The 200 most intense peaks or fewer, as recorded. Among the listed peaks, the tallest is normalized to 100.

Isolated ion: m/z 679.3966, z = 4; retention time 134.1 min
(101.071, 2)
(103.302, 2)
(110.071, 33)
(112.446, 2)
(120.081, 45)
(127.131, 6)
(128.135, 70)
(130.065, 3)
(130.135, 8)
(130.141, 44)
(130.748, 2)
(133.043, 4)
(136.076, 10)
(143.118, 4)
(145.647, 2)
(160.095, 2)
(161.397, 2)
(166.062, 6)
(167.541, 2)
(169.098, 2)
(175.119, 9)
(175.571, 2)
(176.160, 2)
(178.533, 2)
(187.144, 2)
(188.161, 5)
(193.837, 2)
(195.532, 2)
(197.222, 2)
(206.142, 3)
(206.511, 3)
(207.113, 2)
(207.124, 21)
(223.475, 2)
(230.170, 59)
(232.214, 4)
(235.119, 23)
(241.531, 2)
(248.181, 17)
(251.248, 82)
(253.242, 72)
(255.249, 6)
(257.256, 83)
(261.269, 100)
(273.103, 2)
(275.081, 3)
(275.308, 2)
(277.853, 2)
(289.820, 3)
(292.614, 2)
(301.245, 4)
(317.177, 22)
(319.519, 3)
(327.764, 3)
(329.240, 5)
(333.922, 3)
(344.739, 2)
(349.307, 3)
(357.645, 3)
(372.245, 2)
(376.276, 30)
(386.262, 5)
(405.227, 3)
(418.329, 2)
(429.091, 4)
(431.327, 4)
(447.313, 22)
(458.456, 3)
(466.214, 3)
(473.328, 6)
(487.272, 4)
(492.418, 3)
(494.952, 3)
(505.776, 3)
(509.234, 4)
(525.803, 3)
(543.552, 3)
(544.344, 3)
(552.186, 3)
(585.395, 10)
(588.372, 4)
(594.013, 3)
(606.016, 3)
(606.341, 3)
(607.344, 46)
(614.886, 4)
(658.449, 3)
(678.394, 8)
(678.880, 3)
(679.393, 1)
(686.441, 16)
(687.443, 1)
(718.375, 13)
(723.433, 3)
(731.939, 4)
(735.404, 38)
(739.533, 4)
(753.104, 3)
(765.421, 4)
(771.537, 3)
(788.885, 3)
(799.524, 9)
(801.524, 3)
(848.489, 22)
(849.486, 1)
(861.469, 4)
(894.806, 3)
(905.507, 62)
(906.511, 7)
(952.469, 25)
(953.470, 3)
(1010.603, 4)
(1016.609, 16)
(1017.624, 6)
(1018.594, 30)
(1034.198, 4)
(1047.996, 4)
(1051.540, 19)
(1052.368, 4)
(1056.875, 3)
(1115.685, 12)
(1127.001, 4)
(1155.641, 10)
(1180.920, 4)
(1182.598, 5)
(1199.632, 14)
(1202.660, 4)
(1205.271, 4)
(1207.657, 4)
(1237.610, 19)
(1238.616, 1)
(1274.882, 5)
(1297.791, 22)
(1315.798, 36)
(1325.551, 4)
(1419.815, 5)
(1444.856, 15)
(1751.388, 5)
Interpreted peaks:
376.276 → y1
447.313 → y2
607.344 → y3
735.404 → y4
848.489 → y5
905.507 → y6
1018.594 → y7
1155.641 → y8
329.240 → b1
801.524 → b3
1016.609 → b5
1115.685 → b6
614.886 → b7²⁺
1315.798 → b8
731.939 → b9²⁺
718.375 → y4-NH3
1297.791 → b8-H2O
1444.856 → b9-H2O
301.245 → a1
679.393 → prec⁴⁺
405.227 → internal PHLG
101.071 → imm. Q
110.071 → imm. H
120.081 → imm. F
133.043 → imm. C(cam)
230.170 → intact tag
127.131 → tag reporter
128.135 → tag reporter
130.135 → tag reporter
130.141 → tag reporter
849.486 → y5 M+1
906.511 → y6 M+1
Top candidate: (tmt)-VK(tmt)DTNVISFPHLGIQC(cam)AK(tmt) - secure, 99%
Modified residues: a TMT 6/10/11-plex tag on the N-terminus, a TMT 6/10/11-plex tag on K2, carbamidomethylation on C16 and a TMT 6/10/11-plex tag on K18 | Formula: C114[13C]12H207N28[15N]3O32S | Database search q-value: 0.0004 | Precursor neutral mass: 2713.557 Da | Order not shown by the fragments: K2-D3, T4-N5

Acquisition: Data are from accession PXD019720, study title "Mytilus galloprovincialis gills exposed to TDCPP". Species of origin: Mytilus galloprovincialis. Experimental condition: run type: fraction series; material: gills; mixed conditions: control, solvent control (acetone) and TDCPP 10 µg/L at 7 and 28 days; extract: high pH reversed-phase peptide fraction; fraction: fraction 8. The proteins had been digested by trypsin. Tandem mass spectra were obtained on LTQ Orbitrap Elite.